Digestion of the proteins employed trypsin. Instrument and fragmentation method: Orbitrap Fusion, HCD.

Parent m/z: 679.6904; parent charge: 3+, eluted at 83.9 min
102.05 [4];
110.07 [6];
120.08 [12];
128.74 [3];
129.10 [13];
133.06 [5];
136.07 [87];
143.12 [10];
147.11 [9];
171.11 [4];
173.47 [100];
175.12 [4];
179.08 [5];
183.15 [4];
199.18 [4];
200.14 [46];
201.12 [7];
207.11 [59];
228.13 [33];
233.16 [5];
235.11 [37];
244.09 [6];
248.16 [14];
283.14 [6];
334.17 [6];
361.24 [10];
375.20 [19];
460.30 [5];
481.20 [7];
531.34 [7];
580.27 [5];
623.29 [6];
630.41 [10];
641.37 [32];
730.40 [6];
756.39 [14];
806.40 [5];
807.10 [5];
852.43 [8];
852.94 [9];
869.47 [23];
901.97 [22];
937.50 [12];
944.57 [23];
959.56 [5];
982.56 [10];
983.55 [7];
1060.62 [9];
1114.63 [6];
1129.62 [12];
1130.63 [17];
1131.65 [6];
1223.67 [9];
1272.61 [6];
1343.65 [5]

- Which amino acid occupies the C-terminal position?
  Residue: lysine (K).

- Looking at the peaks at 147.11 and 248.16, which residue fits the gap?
  The spacing of 101.05 matches threonine (T), whose residue mass is 101.05.

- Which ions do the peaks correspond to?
  147.11 (y1+), 248.16 (y2+), 361.24 (y3+), 460.30 (y4+), 531.34 (y5+), 630.41 (y6+), 959.56 (y9+), 1060.62 (y10+), 1223.67 (y11+), 730.40 (y13++), 852.43 (y15++), 901.97 (y16++), 937.50 (y17++), 235.11 (b2+), 334.17 (b3+), 129.10 (y1-H2O+), 207.11 (a2+), 481.20 (DEVH internal), 102.05 (imm E), 110.07 (imm H), 136.07 (imm Y)

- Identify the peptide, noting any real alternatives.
  YAVDEVHYTTDIVAVLTK - almost certain, 99%

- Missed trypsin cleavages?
  Count: 0.

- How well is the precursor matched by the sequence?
  Calculation gives m/z 679.6895, hence an error of +1.3 ppm.

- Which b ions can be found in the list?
  b2 and b3.

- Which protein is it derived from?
  Xaa-Pro dipeptidase (ROHU_012542, A0A498LC44), residues 268 to 285 (other genes whose proteins hold it: 1).